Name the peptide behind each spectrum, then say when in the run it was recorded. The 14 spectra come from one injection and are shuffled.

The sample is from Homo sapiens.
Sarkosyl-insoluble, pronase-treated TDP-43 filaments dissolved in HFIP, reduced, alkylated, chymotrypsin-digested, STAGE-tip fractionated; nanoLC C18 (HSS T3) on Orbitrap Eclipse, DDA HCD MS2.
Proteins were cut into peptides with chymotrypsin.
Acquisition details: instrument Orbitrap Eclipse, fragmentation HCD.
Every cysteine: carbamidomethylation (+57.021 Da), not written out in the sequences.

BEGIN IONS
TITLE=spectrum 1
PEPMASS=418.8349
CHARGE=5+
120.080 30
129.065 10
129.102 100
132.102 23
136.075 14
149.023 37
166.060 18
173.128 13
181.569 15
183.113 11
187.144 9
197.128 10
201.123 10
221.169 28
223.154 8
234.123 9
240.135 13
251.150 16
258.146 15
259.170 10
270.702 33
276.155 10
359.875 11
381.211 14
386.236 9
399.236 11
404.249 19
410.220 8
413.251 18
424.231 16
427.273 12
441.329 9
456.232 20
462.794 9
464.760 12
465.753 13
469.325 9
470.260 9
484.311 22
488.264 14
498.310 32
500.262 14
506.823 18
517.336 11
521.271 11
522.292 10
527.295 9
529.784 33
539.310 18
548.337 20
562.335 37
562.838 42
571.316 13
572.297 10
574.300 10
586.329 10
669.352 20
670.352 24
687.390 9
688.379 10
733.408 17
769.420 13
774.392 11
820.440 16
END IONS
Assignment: ISRSKDKLDQVSSEIKEK
Probability: 0.99
Fragment assignments: y2 at 276.155; y3 at 404.249; y4 at 517.336; y4++ at 259.170; y6 at 733.408; y7 at 820.440; b2 at 201.123; b6 at 687.390; b9++ at 522.292; b10++ at 586.329; y1-H2O at 129.102; y2-H2O at 258.146; y3-H2O at 386.236; b2-H2O at 183.113; b6-NH3 at 670.352; b7-H2O++ at 399.236; a2 at 173.128
RT (min): 26.1

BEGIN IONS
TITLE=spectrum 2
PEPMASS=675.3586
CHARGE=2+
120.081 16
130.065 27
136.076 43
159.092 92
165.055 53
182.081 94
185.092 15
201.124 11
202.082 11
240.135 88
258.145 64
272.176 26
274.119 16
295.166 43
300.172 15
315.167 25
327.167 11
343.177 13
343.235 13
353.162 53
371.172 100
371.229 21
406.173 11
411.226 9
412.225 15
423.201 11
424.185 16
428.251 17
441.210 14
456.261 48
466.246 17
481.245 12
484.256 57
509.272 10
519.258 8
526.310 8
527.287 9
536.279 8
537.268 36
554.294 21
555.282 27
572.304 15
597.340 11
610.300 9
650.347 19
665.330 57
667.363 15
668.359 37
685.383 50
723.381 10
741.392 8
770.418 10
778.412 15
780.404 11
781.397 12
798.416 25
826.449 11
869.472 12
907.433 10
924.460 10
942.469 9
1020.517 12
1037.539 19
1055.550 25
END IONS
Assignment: GSIISNLPSWIY
Probability: 0.99
Fragment assignments: y1 at 182.081; y2 at 295.166; y3 at 481.245; y5 at 665.330; y6 at 778.412; b3 at 258.145; b4 at 371.229; b6 at 572.304; b7 at 685.383; b9 at 869.472; b10 at 1055.550; b3-H2O at 240.135; b6-H2O at 554.294; b6-NH3 at 555.282; b7-NH3 at 668.359; b10-H2O at 1037.539; a4 at 343.235; PS internal at 185.092; SI internal at 201.124; SN internal at 202.082; WI-CO internal at 272.176; SW internal at 274.119; WI internal at 300.172; ISN internal at 315.167; PSW-H2O internal at 353.162; PSW internal at 371.172; IISN internal at 428.251; LPSW internal at 484.256; Imm-Y at 136.076; Imm-W at 159.092
RT (min): 103.6

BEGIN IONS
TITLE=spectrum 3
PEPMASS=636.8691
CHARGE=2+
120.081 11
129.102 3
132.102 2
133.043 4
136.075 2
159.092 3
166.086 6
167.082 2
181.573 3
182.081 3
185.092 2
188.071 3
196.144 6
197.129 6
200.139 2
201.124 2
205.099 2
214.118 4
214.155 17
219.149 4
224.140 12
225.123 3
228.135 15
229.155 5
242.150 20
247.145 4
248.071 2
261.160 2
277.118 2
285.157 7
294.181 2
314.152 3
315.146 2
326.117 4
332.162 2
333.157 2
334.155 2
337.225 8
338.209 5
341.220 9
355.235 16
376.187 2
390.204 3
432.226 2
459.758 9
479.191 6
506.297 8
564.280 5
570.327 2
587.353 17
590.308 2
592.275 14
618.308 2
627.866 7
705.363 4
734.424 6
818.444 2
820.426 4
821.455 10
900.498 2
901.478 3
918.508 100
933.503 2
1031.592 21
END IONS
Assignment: QLLPSFPTLTR
Probability: 0.99
Fragment assignments: y5 at 587.353; y5++ at 294.181; y6 at 734.424; y7 at 821.455; y8 at 918.508; y8++ at 459.758; y9 at 1031.592; b2 at 242.150; b3 at 355.235; y5-NH3 at 570.327; y8-H2O at 900.498; y8-NH3 at 901.478; b2-H2O at 224.140; b2-NH3 at 225.123; b3-H2O at 337.225; b3-NH3 at 338.209; a2 at 214.155; precursor-H2O++ at 627.866; PS-H2O internal at 167.082; PS internal at 185.092; PSF-H2O internal at 314.152; PSF internal at 332.162; Imm-F at 120.081
RT (min): 98.2

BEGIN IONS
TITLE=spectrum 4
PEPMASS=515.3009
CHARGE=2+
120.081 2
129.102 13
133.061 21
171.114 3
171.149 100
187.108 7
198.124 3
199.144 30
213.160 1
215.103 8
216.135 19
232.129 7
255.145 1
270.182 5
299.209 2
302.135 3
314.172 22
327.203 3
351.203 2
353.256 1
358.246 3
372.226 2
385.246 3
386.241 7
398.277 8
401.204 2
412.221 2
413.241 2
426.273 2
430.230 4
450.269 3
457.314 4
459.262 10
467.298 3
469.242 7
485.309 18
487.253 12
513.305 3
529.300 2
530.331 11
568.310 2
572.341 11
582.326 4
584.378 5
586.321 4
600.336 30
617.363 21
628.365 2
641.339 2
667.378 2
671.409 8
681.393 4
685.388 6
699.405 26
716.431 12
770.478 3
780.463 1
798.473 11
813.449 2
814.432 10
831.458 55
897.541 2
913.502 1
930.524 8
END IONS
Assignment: VVDVSKGIVN
Probability: 0.99
Fragment assignments: y1 at 133.061; y2 at 232.129; y5 at 530.331; y6 at 617.363; y7 at 716.431; y8 at 831.458; y9 at 930.524; b2 at 199.144; b3 at 314.172; b4 at 413.241; b6 at 628.365; b7 at 685.388; b8 at 798.473; b9 at 897.541; y2-NH3 at 215.103; y3-H2O at 327.203; y5-NH3 at 513.305; y6-NH3 at 600.336; y7-NH3 at 699.405; y8-H2O at 813.449; y8-NH3 at 814.432; y9-NH3 at 913.502; b7-H2O at 667.378; b8-H2O at 780.463; a2 at 171.149; a4 at 385.246; a8 at 770.478; GI internal at 171.114; VS internal at 187.108; SK-H2O internal at 198.124; IV internal at 213.160; SK internal at 216.135; GIV internal at 270.182; KGI internal at 299.209; DVS internal at 302.135; VSKG internal at 372.226; SKGI internal at 386.241; KGIV internal at 398.277; VDVS internal at 401.204; DVSK internal at 430.230
RT (min): 39.6

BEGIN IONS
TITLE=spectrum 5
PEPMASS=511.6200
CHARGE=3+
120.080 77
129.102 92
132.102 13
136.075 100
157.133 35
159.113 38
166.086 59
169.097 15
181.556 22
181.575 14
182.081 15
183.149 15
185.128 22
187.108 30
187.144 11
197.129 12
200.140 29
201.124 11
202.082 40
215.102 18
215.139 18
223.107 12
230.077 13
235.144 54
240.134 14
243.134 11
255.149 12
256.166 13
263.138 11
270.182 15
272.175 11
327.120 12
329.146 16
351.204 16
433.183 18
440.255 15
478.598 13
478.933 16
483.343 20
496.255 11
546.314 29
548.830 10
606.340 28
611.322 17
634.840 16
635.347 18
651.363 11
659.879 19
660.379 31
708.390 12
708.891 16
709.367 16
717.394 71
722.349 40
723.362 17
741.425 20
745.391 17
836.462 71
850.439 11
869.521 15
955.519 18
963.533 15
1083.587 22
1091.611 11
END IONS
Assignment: VDNLKLRDVEKGF
Probability: 0.99
Fragment assignments: y1 at 166.086; y2 at 223.107; y3 at 351.204; y7 at 850.439; y8 at 963.533; y9 at 1091.611; y9++ at 546.314; y11++ at 659.879; y11+++ at 440.255; y12++ at 717.394; y12+++ at 478.598; b2 at 215.102; b3 at 329.146; y11-NH3++ at 651.363; y12-H2O++ at 708.390; a2 at 187.108; Imm-F at 120.080; y12+++ isotope at 478.933; y12-H2O++ isotope at 708.891
RT (min): 53.5

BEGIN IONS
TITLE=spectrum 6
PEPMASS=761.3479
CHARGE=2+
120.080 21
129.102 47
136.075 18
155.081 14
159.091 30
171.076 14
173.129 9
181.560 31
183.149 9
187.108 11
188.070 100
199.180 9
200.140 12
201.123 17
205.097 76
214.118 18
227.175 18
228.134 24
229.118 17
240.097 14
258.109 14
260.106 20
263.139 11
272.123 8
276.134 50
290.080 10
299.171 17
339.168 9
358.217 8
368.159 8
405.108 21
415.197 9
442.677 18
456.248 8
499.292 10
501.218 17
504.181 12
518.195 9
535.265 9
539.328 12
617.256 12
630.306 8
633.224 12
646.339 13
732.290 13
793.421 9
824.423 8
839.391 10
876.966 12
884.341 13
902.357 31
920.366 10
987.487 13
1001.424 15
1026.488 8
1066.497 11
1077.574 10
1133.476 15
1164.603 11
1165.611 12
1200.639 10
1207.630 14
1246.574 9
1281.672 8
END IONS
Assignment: VCEDLDTSVNLAW
Probability: 0.99
Fragment assignments: y1 at 205.097; y2 at 276.134; b2 at 260.106; b4 at 504.181; b5 at 617.256; b6 at 732.290; b8 at 920.366; b10 at 1133.476; b11 at 1246.574; b8-H2O at 902.357; b9-H2O at 1001.424; NLA internal at 299.171; CED internal at 405.108; CEDL internal at 518.195; Imm-W at 159.091
RT (min): 99.0

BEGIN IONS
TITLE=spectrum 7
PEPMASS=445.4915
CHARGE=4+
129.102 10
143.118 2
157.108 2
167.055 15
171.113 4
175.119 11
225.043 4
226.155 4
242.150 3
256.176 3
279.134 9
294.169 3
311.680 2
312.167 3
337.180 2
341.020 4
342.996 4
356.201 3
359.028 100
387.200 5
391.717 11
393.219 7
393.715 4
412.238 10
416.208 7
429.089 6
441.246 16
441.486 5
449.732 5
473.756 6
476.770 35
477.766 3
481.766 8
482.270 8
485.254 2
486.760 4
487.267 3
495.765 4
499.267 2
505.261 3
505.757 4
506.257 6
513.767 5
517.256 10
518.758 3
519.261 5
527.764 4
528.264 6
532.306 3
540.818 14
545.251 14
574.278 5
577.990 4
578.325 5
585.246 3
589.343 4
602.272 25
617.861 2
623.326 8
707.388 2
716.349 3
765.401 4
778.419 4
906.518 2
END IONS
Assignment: RVCEGPKAVAAPRPDR
Probability: 0.99
Fragment assignments: y1 at 175.119; y3 at 387.200; y6++ at 356.201; y7++ at 391.717; y8++ at 441.246; y9++ at 476.770; y10++ at 540.818; y11++ at 589.343; y12++ at 617.861; y12+++ at 412.238; b2 at 256.176; b3 at 416.208; b4 at 545.251; b5 at 602.272; b8++ at 449.732; b9++ at 499.267; y1-H2O at 157.108; y5-NH3 at 623.326; y5-NH3++ at 312.167; y7-NH3 at 765.401; y10-NH3++ at 532.306; b5-NH3 at 585.246; a4 at 517.256; a5 at 574.278; AVA internal at 242.150
RT (min): 17.2

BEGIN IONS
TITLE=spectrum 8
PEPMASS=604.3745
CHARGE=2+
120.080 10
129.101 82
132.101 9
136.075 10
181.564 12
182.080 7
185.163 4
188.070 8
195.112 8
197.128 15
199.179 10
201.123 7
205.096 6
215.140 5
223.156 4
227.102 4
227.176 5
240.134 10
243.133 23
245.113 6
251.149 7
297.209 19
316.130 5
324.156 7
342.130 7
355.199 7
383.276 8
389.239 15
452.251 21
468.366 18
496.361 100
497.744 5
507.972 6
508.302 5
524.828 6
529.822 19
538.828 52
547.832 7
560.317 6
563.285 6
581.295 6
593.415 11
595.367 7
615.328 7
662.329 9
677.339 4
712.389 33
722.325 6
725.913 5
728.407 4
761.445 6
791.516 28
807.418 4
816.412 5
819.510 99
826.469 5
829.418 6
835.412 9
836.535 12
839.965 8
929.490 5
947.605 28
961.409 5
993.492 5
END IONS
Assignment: RIILPPEKEL
Probability: 0.99
Fragment assignments: y1 at 132.101; y3 at 389.239; y5 at 615.328; y6 at 712.389; b3 at 383.276; b4 at 496.361; b5 at 593.415; b5++ at 297.209; b7 at 819.510; b8 at 947.605; b9++ at 538.828; y2-H2O at 243.133; b9-H2O++ at 529.822; a4 at 468.366; a7 at 791.516; precursor-H2O++ at 595.367; PP internal at 195.112; II-CO internal at 199.179; PE internal at 227.102; II internal at 227.176; PPE internal at 324.156; PEK internal at 355.199; PPEK internal at 452.251; PPEKE internal at 581.295
RT (min): 56.0

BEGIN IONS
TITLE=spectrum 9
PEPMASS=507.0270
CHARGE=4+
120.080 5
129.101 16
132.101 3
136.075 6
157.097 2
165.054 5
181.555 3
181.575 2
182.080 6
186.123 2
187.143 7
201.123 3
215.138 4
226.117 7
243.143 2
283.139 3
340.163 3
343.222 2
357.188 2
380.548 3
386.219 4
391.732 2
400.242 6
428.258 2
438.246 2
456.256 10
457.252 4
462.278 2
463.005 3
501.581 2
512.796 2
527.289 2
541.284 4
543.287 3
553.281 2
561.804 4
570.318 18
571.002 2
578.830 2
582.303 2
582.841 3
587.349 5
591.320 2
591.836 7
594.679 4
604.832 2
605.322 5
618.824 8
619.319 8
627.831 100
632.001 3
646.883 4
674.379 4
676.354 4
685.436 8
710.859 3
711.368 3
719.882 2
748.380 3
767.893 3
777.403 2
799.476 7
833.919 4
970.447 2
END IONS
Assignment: KRITRPGNTDDPSGGNKVL
Probability: 0.99
Fragment assignments: y1 at 132.101; y6 at 587.349; y7 at 674.379; y8++ at 386.219; b8++ at 462.278; b9++ at 512.796; b10++ at 570.318; b10+++ at 380.548; b11++ at 627.831; b12++ at 676.354; b13++ at 719.882; b14++ at 748.380; b16++ at 833.919; b18+++ at 632.001; b10-NH3++ at 561.804; b11-H2O++ at 618.824; b11-NH3++ at 619.319; b13-H2O++ at 710.859; b13-NH3++ at 711.368; b15-H2O++ at 767.893; IT-CO internal at 187.143; IT internal at 215.138; NK internal at 243.143; GGNK internal at 357.188
RT (min): 21.1

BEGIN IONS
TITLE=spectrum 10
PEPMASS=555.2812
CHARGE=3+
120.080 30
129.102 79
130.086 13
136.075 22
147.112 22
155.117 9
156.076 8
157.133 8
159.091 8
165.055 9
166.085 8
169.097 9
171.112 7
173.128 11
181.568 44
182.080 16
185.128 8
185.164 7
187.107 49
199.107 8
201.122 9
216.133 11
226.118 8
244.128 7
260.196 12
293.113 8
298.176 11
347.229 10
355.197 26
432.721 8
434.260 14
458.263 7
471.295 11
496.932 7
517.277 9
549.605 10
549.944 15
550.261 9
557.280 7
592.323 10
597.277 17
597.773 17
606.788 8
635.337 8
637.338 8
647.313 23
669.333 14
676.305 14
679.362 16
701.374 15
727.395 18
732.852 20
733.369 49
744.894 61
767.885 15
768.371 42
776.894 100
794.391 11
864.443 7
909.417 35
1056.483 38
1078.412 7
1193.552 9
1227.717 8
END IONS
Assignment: KAISAHFDDSSASSLK
Probability: 0.99
Fragment assignments: y1 at 147.112; y2 at 260.196; y3 at 347.229; y4 at 434.260; y6 at 592.323; y7 at 679.362; y8 at 794.391; y9 at 909.417; y10 at 1056.483; y11 at 1193.552; y11++ at 597.277; y13++ at 676.305; y14++ at 732.852; y15++ at 768.371; b5 at 471.295; y1-H2O at 129.102; y1-NH3 at 130.086; b12-H2O++ at 606.788; precursor-NH3+++ at 549.605; Imm-F at 120.080; precursor-NH3+++ isotope at 549.944
RT (min): 30.9

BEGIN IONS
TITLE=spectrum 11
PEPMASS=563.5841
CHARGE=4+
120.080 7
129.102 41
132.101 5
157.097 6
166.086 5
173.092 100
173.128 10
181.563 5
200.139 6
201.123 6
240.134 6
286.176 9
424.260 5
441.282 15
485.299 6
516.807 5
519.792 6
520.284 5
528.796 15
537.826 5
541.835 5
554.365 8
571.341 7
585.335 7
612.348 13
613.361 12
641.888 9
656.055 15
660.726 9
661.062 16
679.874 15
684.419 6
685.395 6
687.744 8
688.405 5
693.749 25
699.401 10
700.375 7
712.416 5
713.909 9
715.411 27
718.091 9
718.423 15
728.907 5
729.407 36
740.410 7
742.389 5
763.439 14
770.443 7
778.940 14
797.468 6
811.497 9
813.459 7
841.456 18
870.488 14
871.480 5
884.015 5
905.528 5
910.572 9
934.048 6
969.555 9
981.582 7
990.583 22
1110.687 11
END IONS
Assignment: VGIARDQTKSIVEKIQAKLPG
Probability: 0.99
Fragment assignments: y2 at 173.092; y3 at 286.176; y5 at 485.299; y6 at 613.361; y10++ at 541.835; y12++ at 641.888; y20+++ at 718.091; b2 at 157.097; b6 at 612.348; b7 at 740.410; b8 at 841.456; b9 at 969.555; b10++ at 528.796; b11++ at 585.335; b13++ at 699.401; b14++ at 763.439; b16++ at 884.015; b18+++ at 656.055; b19+++ at 693.749; y15-H2O++ at 811.497; b10-H2O++ at 519.792; b10-NH3++ at 520.284; a2 at 129.102; a7 at 712.416; a8 at 813.459; SI-CO internal at 173.128; AK internal at 200.139; SI internal at 201.123; KIQA internal at 441.282; y20+++ isotope at 718.423
RT (min): 116.2

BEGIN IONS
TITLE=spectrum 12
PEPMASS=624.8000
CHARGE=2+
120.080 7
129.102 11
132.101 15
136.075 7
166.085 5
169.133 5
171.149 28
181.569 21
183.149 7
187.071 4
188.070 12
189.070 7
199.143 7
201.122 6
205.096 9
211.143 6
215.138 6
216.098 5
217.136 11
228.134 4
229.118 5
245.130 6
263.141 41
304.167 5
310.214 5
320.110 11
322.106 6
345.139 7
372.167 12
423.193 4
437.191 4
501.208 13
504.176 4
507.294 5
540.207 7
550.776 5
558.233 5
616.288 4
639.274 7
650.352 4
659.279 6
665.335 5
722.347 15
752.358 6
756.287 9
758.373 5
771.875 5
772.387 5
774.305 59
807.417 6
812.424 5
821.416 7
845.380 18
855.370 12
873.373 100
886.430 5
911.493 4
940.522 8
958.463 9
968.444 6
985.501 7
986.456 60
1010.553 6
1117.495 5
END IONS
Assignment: SFHEGTDVIML
Probability: 0.99
Fragment assignments: y1 at 132.101; y2 at 263.141; b3 at 372.167; b4 at 501.208; b5 at 558.233; b6 at 659.279; b7 at 774.305; b8 at 873.373; b8++ at 437.191; b9 at 986.456; b10 at 1117.495; y2-H2O at 245.130; b7-H2O at 756.287; b8-H2O at 855.370; b9-H2O at 968.444; a8 at 845.380; a9 at 958.463; precursor-NH3++ at 616.288; EG internal at 187.071; Imm-F at 120.080
RT (min): 83.0

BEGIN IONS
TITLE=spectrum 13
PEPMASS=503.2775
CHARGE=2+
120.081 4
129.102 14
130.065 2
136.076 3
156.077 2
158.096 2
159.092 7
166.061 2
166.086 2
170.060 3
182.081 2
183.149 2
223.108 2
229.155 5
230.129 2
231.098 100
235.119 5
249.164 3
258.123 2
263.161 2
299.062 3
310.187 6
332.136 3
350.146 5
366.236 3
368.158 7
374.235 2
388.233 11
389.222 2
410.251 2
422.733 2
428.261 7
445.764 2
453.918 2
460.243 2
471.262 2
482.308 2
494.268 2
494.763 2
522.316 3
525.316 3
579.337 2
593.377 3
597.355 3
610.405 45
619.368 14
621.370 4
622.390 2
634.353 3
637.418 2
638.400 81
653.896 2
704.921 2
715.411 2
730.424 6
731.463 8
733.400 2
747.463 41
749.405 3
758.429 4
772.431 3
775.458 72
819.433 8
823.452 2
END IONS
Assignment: RLASPIHPD
Probability: 0.98
Fragment assignments: y2 at 231.098; y3 at 368.158; b4 at 428.261; b5 at 525.316; b5++ at 263.161; b6 at 638.400; b7 at 775.458; b7++ at 388.233; y3-H2O at 350.146; b4-H2O at 410.251; b6-NH3 at 621.370; b7-NH3 at 758.429; a6 at 610.405; a7 at 747.463; precursor-H2O++ at 494.268; precursor-NH3++ at 494.763; HP internal at 235.119
RT (min): 26.7

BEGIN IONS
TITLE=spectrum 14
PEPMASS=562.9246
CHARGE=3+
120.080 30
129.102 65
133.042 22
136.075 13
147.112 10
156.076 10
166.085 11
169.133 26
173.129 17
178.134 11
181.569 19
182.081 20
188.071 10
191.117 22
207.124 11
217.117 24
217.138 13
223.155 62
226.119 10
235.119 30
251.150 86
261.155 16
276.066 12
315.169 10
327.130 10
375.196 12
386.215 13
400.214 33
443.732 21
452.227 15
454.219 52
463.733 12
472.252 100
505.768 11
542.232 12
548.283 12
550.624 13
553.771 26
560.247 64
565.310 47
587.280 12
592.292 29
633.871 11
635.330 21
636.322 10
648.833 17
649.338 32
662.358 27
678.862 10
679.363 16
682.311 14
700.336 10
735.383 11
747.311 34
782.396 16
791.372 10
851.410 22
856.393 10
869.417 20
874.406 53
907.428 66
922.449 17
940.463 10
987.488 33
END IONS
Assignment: LMLHTADSACDPNNK
Probability: 0.99
Fragment assignments: y1 at 147.112; y2 at 261.155; y3 at 375.196; y4 at 472.252; y5 at 587.280; y6 at 747.311; b7 at 782.396; b8 at 869.417; b9 at 940.463; y1-H2O at 129.102; b6-H2O at 649.338; b8-H2O at 851.410; b9-H2O at 922.449; a2 at 217.138; DPN internal at 327.130; Imm-C(cam) at 133.042
RT (min): 27.2